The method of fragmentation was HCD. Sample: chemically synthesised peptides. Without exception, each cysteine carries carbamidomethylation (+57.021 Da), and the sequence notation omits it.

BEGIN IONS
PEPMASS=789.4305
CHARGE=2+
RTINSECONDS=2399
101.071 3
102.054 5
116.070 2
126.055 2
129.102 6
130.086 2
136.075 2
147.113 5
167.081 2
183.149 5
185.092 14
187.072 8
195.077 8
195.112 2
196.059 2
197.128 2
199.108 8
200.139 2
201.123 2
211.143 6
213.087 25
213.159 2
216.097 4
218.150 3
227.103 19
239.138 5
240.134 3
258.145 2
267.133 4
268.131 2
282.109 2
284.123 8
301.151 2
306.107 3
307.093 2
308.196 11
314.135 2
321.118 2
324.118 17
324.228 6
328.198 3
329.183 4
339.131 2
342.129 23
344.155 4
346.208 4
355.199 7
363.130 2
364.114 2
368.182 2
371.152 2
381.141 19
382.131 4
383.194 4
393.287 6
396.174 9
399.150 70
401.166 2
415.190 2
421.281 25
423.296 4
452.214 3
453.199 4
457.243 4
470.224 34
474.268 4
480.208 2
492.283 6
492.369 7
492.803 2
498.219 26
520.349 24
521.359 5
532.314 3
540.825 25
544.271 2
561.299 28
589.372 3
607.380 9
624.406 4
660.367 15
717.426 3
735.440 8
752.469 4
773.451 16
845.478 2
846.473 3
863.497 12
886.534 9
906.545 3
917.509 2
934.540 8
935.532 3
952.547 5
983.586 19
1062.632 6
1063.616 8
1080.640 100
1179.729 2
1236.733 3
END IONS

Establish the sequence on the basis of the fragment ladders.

Converting the precursor at m/z 789.4305 (2+) to neutral mass gives 1576.846 Da.

y ions read from the C-terminal end; the starting point is water plus a proton (19.018):
y1 147.113: +128.095 = K
y2 218.150: +71.037 = A
y3 346.208: +128.058 = Q
y4 474.268: +128.060 = Q
y5 561.299: +87.031 = S
y6 660.367: +99.068 = V
y7 773.451: +113.084 = L/I
y8 886.534: +113.083 = L/I
y9 983.586: +97.052 = P
y10 1080.640: +97.054 = P
y? 1236.733: +156.093 = a gap (could be R, or G + V, in either order)
MH+ exceeds the last y ion by 341.12, corresponding to a gap that this step does not resolve

The b ions, taken from the N-terminus, build up from a proton (1.007):
b2 213.087: +212.080 = a gap (could be D + P, in either order)
b3 342.129: +129.042 = E
b4 399.150: +57.021 = G
b5 498.219: +99.069 = V

These steps get as far as <212.080>EGVPPLLVSQQAK, leaving the gaps open. L stands for leucine or isoleucine, which have the same mass.

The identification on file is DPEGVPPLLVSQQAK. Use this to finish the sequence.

212.080 Da is DP, whose residues add up to 212.080.
The peptide's calculated mass is 1576.846 Da.

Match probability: 0.99
Annotated peaks: 1080.64 = y10, 399.15 = b4, 470.22 = a5, 561.30 = y5, 498.22 = b5, 213.09 = b2, 540.83 = y10^2, 421.28 = PPLL internal, 520.35 = PPLLV internal, 342.13 = b3, 983.59 = y9, 381.14 = b4-H2O, 227.10 = PE internal, 324.12 = b3-H2O, 773.45 = y7, 660.37 = y6, 185.09 = a2, 308.20 = PPL internal, 886.53 = y8, 607.38 = PPLLVS internal, 199.11 = PE-CO internal, 284.12 = PEG internal, 1063.62 = y10-NH3, 195.08 = b2-H2O, 187.07 = EG internal, 324.23 = PLL internal, 211.14 = PL internal, 1062.63 = y10-H2O, 129.10 = y1-H2O, 183.15 = PL-CO internal, 147.11 = y1, 102.05 = imm(E), 474.27 = y4, 344.16 = SQQ internal, 346.21 = y3, 423.30 = PLLV internal, 383.19 = PEGV internal, 329.18 = y3-NH3, 457.24 = y4-NH3, 216.10 = SQ internal, 218.15 = y2, 532.31 = y10-NH3^2, 1236.73 = y12, 328.20 = y3-H2O, 101.07 = imm(Q), 544.27 = y5-NH3, 195.11 = PP internal, 130.09 = y1-NH3, 415.19 = SQQA internal, 480.21 = b5-H2O, 197.13 = VP internal, 201.12 = y2-NH3, 314.14 = a3, 213.16 = LV internal, 200.14 = y2-H2O